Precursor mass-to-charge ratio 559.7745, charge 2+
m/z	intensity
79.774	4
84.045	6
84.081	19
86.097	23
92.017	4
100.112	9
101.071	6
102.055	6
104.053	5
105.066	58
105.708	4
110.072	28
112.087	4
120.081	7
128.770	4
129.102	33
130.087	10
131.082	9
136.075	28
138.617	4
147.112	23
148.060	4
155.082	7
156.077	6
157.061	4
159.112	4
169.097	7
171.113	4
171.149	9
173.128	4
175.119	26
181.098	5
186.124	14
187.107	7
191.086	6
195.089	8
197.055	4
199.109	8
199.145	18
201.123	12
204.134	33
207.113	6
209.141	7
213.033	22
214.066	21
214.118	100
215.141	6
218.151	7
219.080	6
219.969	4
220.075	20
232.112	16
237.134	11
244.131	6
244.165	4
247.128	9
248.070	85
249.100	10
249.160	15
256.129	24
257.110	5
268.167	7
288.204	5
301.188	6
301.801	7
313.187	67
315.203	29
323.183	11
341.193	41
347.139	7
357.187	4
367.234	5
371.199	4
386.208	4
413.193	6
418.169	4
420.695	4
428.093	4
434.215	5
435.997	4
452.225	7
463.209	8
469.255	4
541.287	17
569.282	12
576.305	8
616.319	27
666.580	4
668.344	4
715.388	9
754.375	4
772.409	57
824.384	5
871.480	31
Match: SC(cam)VGVFQHGK (prob. 0.99)
Mods: carbamidomethylation on C2
Matched intensity: 38%
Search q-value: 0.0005
Precursor neutral mass: 1117.534 Da
Cleavage: one end was not made by the enzyme
Stretches of unproven order: S1-C2
Ion assignments:
ion	m/z
imm Q-NH3	84.045
imm K-NH3	84.081
imm Q	101.071
imm H	110.072
imm F	120.081
y1-H2O	129.102
y1-NH3	130.087
y1	147.112
y2-H2O	186.124
y2-NH3	187.107
y2	204.134
a2	220.075
b2	248.070
y3-H2O	323.183
y3	341.193
b3	347.139
int FQH	413.193
y4-NH3	452.225
y4	469.255
y5	616.319
y6	715.388
y7	772.409
y8	871.480

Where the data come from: The study covers Bos taurus and Mus musculus. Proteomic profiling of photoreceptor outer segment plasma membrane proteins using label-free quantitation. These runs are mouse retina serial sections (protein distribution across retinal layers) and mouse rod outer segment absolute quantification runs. Digestion protease: trypsin. Fragmentation was carried out by HCD, with Q Exactive HF as the instrument.